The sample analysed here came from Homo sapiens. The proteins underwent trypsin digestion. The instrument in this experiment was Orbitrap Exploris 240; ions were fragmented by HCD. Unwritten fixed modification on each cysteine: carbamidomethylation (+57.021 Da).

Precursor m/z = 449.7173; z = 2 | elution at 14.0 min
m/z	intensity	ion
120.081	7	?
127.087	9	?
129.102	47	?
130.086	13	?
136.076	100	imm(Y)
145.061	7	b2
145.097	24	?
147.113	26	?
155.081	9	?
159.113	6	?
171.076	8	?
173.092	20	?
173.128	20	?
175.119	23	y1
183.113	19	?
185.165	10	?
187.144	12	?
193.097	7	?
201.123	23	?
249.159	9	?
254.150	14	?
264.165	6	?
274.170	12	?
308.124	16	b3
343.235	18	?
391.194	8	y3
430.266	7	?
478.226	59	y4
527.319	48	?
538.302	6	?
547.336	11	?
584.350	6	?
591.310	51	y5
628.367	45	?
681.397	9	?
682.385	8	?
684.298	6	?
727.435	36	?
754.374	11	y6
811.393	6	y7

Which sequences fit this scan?
SGYLSSER
How sure: confident

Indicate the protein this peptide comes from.
Ezrin (EZR, P15311), residues 144 to 151.

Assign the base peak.
The peak at m/z 136.076 comes from imm(Y), that is, the immonium ion of tyrosine.